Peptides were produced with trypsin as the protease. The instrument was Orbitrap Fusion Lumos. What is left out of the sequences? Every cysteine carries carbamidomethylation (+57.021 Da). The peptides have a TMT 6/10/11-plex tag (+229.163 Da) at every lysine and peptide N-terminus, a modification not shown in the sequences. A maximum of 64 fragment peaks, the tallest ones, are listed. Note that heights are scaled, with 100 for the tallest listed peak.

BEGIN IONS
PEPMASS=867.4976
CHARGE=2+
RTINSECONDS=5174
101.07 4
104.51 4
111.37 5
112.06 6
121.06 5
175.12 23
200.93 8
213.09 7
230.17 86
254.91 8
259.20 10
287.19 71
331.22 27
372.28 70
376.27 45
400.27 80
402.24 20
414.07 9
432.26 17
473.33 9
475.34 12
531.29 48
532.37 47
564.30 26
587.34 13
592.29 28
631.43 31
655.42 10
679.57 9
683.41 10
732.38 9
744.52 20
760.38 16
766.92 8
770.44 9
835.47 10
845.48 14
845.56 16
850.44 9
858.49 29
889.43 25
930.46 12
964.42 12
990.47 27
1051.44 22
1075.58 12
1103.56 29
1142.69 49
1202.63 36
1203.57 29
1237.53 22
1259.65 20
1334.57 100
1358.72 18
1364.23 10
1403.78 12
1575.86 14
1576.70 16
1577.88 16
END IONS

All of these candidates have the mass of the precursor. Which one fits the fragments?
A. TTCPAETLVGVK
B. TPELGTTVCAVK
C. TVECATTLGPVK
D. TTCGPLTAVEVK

Candidate A.

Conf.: 99%
Assigned peaks: 376.27: y1; 475.34: y2; 532.37: y3; 631.43: y4; 744.52: y5; 845.56: y6; 1142.69: y9; 1403.78: y11; 331.22: b1; 432.26: b2; 592.29: b3; 760.38: b5; 889.43: b6; 990.47: b7; 1103.56: b8; 1202.63: b9; 1259.65: b10; 1358.72: b11; 564.30: a3; 858.49: prec-18^2; 230.17: whole tag
Looks chimeric with: GLPWSCSADEVQR (2+), giving 175.12: y1; 400.27: b2; 402.24: y3; 531.29: y4; 683.41: b4; 770.44: b5; 964.42: y8; 1051.44: y9; 1203.57: b9; 1237.53: y10; 1334.57: y11